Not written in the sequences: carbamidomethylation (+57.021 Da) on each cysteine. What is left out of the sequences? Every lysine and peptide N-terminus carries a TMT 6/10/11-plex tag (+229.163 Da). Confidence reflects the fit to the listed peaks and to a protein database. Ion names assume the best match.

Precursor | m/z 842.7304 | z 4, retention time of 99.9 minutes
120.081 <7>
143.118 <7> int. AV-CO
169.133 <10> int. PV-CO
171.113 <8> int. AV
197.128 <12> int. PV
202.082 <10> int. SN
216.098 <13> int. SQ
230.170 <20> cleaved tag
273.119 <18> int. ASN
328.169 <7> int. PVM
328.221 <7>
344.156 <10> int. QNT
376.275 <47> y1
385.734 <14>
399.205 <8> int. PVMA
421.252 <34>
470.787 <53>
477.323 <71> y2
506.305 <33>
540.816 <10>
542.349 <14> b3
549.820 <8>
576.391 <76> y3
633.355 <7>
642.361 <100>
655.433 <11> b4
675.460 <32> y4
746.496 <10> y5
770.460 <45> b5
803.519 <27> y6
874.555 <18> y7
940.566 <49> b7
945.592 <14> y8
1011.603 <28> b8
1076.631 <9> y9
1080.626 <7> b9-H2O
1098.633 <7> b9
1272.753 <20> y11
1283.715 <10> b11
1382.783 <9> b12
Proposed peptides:
- IQALDAVASNAVLGLSQNTPVMAAGAVVTK | almost certain
Modified residues: only the fixed ones | Molecular formula: C142[13C]8H257N37[15N]2O45S | Mass error: -0.8 ppm | Bond coverage: 18 of 29 | Protein match: Poly(U)-binding-splicing factor hfp (hfp, Q8T6B9) | Position in protein: 334-363 | Neutral mass: 3366.892 Da | Stretches of unproven order: I1-A3, A6-V7, N10-A11, L13-T19, P20-V21

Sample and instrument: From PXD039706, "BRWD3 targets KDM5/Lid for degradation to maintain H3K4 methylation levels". Species: Drosophila melanogaster. Sample details: material: embryos; time: 18-24 h after egg laying; extract: anti-HA immunoprecipitation; mixed conditions: BRWD3-HA IP and Oregon-R control IP, 3 replicates each. Digest: trypsin. Peptides were fragmented with HCD and the spectra were recorded on Orbitrap Fusion.